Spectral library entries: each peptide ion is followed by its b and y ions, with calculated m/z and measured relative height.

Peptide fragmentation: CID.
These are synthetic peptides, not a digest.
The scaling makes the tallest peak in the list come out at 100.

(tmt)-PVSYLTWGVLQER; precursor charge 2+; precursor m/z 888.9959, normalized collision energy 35
304.1616|3 <y2+>
327.2230|3 <b1+>
426.2914|52 <b2+>
432.2201|8 <y3+>
444.2403|2 <y7++>
513.3234|48 <b3+>
545.3042|27 <y4+>
551.3062|2 <y9++>
632.8379|2 <y10++>
644.3726|14 <y5+>
676.3867|65 <b4+>
701.3940|55 <y6+>
725.8881|2 <y12++>
789.4708|100 <b5+>
890.5185|8 <b6+>
988.5211|76 <y8+>
1076.5978|18 <b7+>
1101.6051|68 <y9+>
1133.6193|36 <b8+>
1232.6876|58 <b9+>
1264.6685|48 <y10+>
1345.7717|32 <b10+>
1351.7004|97 <y11+>
1450.7689|21 <y12+>
1473.8303|8 <b11+>
1602.8729|38 <b12+>

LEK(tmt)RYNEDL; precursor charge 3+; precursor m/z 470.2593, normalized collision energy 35
243.1339|1 <b2+>
247.1288|6 <y2+>
300.6996|1 <b3++>
376.1714|1 <y3+>
378.7501|4 <b4++>
460.2818|4 <b5++>
517.3032|10 <b6++>
581.8245|43 <b7++>
583.8220|7 <y7++>
639.3380|100 <b8++>
648.3433|4 <y8++>

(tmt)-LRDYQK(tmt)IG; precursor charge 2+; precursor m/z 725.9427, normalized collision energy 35
343.2543|7 <b1+>
453.2558|1 <b5++>
499.3554|17 <b2+>
546.3813|16 <y3+>
554.8193|10 <y7++>
614.3823|67 <b3+>
631.8847|85 <b6++>
674.4398|56 <y4+>
688.4268|63 <b7++>
777.4457|5 <b4+>
837.5032|100 <y5+>
905.5042|12 <b5+>
952.5301|32 <y6+>
1108.6312|4 <y7+>
1262.7621|1 <b6+>

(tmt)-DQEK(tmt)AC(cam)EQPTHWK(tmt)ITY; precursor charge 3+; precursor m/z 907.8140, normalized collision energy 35
345.1971|16 <b1+>
377.2390|1 <y4++>
396.2129|1 <y3+>
470.2787|1 <y5++>
473.2557|5 <b2+>
480.2817|6 <b4++>
515.8003|7 <b5++>
538.8082|7 <y6++>
589.3320|3 <y7++>
595.8156|11 <b6++>
602.2983|12 <b3+>
637.8584|11 <y8++>
660.3369|52 <b7++>
701.8876|4 <y9++>
724.3662|100 <b8++>
753.4708|35 <y4+>
766.4089|26 <y10++>
772.8926|7 <b9++>
823.4164|25 <b10++>
846.4243|8 <y11++>
881.9429|8 <y12++>
891.9459|19 <b11++>
939.5501|47 <y5+>
959.5562|7 <b4+>
984.9855|14 <b12++>
1030.5934|7 <b5+>
1060.5718|16 <y13++>
1076.6090|26 <y6+>
1125.0931|5 <y14++>
1163.6145|3 <b13++>
1177.6567|7 <y7+>
1189.1223|21 <y15++>
1190.6240|8 <b6+>
1220.1565|1 <b14++>
1274.7095|56 <y8+>
1319.6666|21 <b7+>
1402.7681|5 <y9+>
1447.7251|20 <b8+>
1531.8107|2 <y10+>
1645.8256|2 <b10+>
1691.8413|2 <y11+>
1762.8784|1 <y12+>
1782.8845|1 <b11+>

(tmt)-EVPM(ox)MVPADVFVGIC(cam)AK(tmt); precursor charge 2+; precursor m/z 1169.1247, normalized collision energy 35
359.2128|13 <b1+>
376.2757|10 <y1+>
447.3128|7 <y2+>
458.2812|37 <b2+>
607.3435|17 <y3+>
702.3694|3 <b4+>
720.4276|3 <y4+>
777.4490|27 <y5+>
833.4099|17 <b5+>
876.5175|13 <y6+>
932.4783|43 <b6+>
940.4877|10 <y15++>
1023.5859|17 <y7+>
1122.6543|40 <y8+>
1215.5951|13 <b9+>
1237.6812|7 <y9+>
1308.7184|3 <y10+>
1314.6635|7 <b10+>
1405.7711|100 <y11+>
1461.7319|3 <b11+>
1504.8395|10 <y12+>
1560.8003|3 <b12+>
1635.8800|3 <y13+>
1730.9059|3 <b14+>
1879.9681|13 <y15+>
1961.9736|3 <b16+>

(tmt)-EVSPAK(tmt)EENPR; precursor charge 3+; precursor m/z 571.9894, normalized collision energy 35
175.1190|9 <y1+>
272.1717|16 <y2+>
359.2128|22 <b1+>
386.2146|36 <y3+>
458.2812|17 <b2+>
501.2825|7 <y6++>
515.2573|36 <y4+>
535.8342|40 <b6++>
536.8011|4 <y7++>
545.3132|20 <b3+>
585.3275|24 <y8++>
600.3555|79 <b7++>
628.8434|18 <y9++>
642.3660|1 <b4+>
644.2998|6 <y5+>
664.8768|67 <b8++>
678.3777|33 <y10++>
713.4031|21 <b5+>
721.8982|100 <b9++>
770.4246|30 <b10++>
1169.6476|2 <y8+>
1199.7036|2 <b7+>

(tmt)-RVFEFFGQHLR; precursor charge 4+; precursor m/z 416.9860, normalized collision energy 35
175.1190|13 <y1+>
193.6393|3 <b1++>
204.1188|1 <y5+++>
213.1346|23 <y3++>
253.1416|1 <y6+++>
277.1639|2 <y4++>
288.2030|54 <y2+>
305.6746|7 <y5++>
345.1786|7 <y8+++>
379.2088|14 <y6++>
381.2290|60 <b4++>
386.2713|4 <b1+>
394.2014|10 <y9+++>
425.2619|59 <y3+>
427.2242|1 <y10+++>
452.7430|12 <y7++>
454.7632|100 <b5++>
459.9137|17 <b9+++>
497.6084|11 <b10+++>
517.2643|5 <y8++>
528.2974|44 <b6++>
553.3205|10 <y4+>
556.8082|88 <b7++>
590.7985|4 <y9++>
610.3420|8 <y5+>
620.8375|87 <b8++>
640.3328|1 <y10++>
689.3669|7 <b9++>
761.4507|2 <b4+>
908.5192|2 <b5+>

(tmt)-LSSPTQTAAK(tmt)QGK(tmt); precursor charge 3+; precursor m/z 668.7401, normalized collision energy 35
343.2543|18 <b1+>
376.2757|11 <y1+>
430.2863|13 <b2+>
433.2972|24 <y2+>
459.8105|13 <y4++>
495.3290|16 <y5++>
517.3184|22 <b3+>
530.8476|18 <y6++>
561.3558|24 <y3+>
581.3714|22 <y7++>
614.3711|7 <b4+>
645.4007|11 <y8++>
695.9246|2 <y9++>
715.4188|11 <b5+>
722.4322|24 <b10++>
744.4509|33 <y10++>
786.4615|36 <b11++>
787.9670|24 <y11++>
814.9722|11 <b12++>
831.4830|100 <y12++>
843.4774|9 <b6+>
918.6136|11 <y4+>
944.5250|9 <b7+>
989.6508|9 <y5+>
1015.5621|4 <b8+>
1060.6879|7 <y6+>
1086.5992|7 <b9+>
1161.7356|7 <y7+>